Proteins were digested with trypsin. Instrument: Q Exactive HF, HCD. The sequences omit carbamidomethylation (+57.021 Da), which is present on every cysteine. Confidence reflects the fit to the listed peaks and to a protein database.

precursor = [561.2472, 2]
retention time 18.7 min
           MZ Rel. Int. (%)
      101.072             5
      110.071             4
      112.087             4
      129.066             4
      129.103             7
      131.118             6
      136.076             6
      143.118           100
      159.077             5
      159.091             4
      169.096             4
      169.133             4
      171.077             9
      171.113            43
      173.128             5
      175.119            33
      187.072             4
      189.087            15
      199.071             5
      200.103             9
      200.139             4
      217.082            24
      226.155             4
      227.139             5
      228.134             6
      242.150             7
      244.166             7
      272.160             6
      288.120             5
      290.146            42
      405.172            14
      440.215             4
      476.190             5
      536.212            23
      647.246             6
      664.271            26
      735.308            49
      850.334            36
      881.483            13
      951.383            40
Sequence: GLTDAQMDDR [confident, 99%]
Chemical formula: C43H72N14O19S
Mass error: -1.8 ppm
Intensity explained: 85%
Backbone bonds with an ion: 8 of 9
Residues the ladder does not order: G1-L2
Annotated peaks:
- 101.072: imm. Q
- 112.087: imm. R-NH3
- 143.118: a2
- 159.077: int DA-CO
- 171.113: b2
- 175.119: y1
- 187.072: int DA
- 189.087: int TD-CO
- 199.071: int TD-H2O
- 200.103: int AQ
- 217.082: int TD
- 244.166: a3
- 272.160: b3
- 288.120: int TDA
- 290.146: y2
- 405.172: y3
- 440.215: b5-H2O
- 476.190: y8^2
- 536.212: y4
- 647.246: y5-NH3
- 664.271: y5
- 735.308: y6
- 850.334: y7
- 951.383: y8